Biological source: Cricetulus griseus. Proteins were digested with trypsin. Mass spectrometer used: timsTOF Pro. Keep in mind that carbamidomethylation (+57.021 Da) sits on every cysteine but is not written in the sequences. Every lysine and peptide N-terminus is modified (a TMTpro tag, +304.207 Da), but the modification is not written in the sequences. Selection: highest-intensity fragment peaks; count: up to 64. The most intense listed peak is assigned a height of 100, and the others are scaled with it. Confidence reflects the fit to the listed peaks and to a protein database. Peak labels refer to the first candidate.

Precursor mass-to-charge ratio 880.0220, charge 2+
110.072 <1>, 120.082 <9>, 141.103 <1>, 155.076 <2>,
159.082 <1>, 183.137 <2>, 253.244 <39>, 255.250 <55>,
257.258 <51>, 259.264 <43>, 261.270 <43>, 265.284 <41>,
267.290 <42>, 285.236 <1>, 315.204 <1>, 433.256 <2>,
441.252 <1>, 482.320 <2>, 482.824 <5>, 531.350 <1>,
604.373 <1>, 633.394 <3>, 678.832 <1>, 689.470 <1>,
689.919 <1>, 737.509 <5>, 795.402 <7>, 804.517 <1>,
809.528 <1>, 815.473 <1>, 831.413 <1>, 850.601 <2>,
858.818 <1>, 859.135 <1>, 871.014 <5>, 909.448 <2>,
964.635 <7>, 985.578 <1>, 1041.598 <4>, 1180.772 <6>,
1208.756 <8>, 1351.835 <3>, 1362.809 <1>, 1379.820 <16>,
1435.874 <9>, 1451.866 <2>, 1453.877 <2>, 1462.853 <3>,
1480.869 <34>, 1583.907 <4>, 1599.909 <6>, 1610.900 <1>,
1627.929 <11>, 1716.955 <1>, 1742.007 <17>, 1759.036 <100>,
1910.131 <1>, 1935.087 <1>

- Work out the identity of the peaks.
  795.402,y7
909.448,y8 +N
737.509,b1 +K
850.601,b2 +L
964.635,b3 +N
1208.756,b5 +PF
633.394,b6++ +G
1379.820,b7 +N
1480.869,b8 +T
1627.929,b9 +F
1362.809,b7-NH3
1462.853,b8-H2O
1610.900,b9-NH3
1351.835,a7
871.014,p-H2O++
1759.036,p
120.082,imm F

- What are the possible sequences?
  {"KLNPFGNTFL": "99%"}

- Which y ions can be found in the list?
  y7 and y8.

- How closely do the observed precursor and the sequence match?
  Calc. m/z 880.0235, error -1.8 ppm.

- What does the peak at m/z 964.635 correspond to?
  Peak at m/z 964.635, assigned b3: the first 3 residues (KLN), charge 1+.